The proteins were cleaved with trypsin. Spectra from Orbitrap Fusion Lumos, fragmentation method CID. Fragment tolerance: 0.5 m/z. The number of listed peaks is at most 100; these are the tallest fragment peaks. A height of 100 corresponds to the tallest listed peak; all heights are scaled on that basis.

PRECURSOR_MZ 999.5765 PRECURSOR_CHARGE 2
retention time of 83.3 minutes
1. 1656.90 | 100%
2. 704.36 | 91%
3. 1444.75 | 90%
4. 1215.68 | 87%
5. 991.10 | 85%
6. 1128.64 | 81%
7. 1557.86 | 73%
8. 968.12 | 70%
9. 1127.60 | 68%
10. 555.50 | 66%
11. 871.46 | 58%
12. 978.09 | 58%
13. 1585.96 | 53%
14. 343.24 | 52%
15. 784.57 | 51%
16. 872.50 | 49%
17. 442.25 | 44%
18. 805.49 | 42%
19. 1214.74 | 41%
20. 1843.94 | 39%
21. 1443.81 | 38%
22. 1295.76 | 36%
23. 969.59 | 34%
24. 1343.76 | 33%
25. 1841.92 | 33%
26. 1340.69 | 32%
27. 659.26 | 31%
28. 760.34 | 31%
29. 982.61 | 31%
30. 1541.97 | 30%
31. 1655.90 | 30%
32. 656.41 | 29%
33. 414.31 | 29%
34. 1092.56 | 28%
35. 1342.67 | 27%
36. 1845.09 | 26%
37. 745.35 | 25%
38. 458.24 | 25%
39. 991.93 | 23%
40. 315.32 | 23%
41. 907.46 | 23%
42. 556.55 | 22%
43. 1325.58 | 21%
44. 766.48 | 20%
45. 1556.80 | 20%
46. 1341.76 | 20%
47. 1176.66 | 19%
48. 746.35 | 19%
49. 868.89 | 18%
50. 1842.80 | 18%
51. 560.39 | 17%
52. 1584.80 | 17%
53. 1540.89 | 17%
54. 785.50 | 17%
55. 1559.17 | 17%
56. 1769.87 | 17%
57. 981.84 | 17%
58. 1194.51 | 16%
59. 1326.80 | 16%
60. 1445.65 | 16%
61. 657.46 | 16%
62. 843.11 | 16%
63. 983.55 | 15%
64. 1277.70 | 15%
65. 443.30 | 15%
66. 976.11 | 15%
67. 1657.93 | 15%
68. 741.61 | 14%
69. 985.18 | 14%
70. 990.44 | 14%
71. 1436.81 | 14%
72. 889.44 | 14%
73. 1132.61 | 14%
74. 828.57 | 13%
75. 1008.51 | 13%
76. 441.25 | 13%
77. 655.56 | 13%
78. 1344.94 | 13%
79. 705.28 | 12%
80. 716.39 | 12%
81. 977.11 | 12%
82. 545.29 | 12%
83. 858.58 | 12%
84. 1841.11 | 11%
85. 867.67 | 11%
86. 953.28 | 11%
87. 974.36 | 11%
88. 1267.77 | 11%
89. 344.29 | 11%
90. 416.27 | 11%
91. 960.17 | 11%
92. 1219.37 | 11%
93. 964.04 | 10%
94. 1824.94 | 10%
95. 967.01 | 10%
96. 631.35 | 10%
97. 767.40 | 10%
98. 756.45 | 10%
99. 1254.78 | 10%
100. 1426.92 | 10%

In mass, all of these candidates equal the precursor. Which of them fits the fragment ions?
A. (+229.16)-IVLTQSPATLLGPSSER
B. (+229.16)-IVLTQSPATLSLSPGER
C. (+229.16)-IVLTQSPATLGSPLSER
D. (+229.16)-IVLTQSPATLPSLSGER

Answer: B

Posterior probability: 0.99
Peaks accounted for:
458.24 y4+
545.29 y5+
745.35 y7+
858.58 y8+
1127.60 y11+
1214.74 y12+
1342.67 y13+
1443.81 y14+
1556.80 y15+
1655.90 y16+
828.57 y16++
343.24 b1+
442.25 b2+
555.50 b3+
656.41 b4+
784.57 b5+
871.46 b6+
1340.69 b11+
1540.89 b13+
441.25 y4-NH3+
1325.58 y13-NH3+
766.48 b5-H2O+
1436.81 b12-NH3+
315.32 a1+
414.31 a2+
756.45 a5+
990.44 precursor-H2O++
443.30 b2+ isotope
556.55 b3+ isotope
657.46 b4+ isotope
785.50 b5+ isotope
1341.76 b11+ isotope